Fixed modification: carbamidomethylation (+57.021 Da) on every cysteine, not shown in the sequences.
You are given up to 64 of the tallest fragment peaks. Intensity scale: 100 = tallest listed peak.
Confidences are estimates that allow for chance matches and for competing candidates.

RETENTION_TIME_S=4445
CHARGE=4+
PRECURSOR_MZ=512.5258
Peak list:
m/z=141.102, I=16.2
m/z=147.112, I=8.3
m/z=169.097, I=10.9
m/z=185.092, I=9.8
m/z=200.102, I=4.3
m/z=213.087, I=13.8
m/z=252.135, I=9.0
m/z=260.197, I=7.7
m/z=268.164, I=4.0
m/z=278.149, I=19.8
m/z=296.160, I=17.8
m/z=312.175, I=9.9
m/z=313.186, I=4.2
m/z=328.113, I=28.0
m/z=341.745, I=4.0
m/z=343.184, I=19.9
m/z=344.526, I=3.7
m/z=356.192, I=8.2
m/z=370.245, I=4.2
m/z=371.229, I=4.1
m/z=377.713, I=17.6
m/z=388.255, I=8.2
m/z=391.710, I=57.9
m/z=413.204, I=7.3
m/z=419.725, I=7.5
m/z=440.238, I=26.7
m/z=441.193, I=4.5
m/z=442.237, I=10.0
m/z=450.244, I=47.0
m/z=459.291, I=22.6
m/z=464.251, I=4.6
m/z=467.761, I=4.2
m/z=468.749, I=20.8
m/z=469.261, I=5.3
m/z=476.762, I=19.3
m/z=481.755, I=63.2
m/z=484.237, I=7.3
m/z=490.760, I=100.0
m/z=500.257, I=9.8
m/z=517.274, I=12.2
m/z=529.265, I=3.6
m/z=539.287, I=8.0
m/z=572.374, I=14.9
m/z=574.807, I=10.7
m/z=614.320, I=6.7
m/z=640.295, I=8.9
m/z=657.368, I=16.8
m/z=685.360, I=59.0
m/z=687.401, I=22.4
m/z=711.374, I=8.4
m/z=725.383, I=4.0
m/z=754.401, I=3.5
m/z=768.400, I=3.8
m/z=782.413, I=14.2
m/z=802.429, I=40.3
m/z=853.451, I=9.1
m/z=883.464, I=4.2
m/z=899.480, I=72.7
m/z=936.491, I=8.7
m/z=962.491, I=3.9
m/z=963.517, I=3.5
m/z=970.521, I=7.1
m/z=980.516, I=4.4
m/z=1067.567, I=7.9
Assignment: KREEAAPPTPAPDDLAQLK (almost certain, 99%)
Monoisotopic mass: 2046.0746 Da | Precursor mass error: -0.2 ppm | Bond coverage: 14 of 18 | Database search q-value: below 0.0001 | From protein: Protein LYRIC (Mtdh, Q80WJ7) | Location: 88-106 | Taxon: Mus musculus | Residues whose order the peaks leave open: K1-A5
Matched peaks:
- int AP-CO, 141.102
- y1, 147.112
- int AP, 169.097
- int PD-CO, 185.092
- int AQ, 200.102
- int PD, 213.087
- y2, 260.197
- int PPT-H2O, 278.149
- int PPT, 296.160
- int LAQ, 313.186
- int PDD, 328.113
- b6(2+), 343.184
- y3-H2O, 370.245
- y3-NH3, 371.229
- y3, 388.255
- b7(2+), 391.710
- b8(2+), 440.238
- y8(2+), 450.244
- y4, 459.291
- int PPTPA, 464.251
- y9-H2O(2+), 476.762
- b9-H2O(2+), 481.755
- b9(2+), 490.760
- b10(2+), 539.287
- y5, 572.374
- b11(2+), 574.807
- b5, 614.320
- int PDDLAQ, 640.295
- a6, 657.368
- b6, 685.360
- y6, 687.401
- b7, 782.413
- y7, 802.429
- y8, 899.480
- y9, 970.521
- b9, 980.516
- y10, 1067.567

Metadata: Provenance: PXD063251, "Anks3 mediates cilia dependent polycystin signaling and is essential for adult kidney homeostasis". This sample is of Mus musculus origin. The sample: strain: Pkd1 flox/flox; Pax8rtTA; TetOCre; material: primary kidney cell culture; extract: anti-Anks3 immunoprecipitate, 75 kDa gel band. Proteolysis: trypsin. Spectra were acquired on Q Exactive Plus.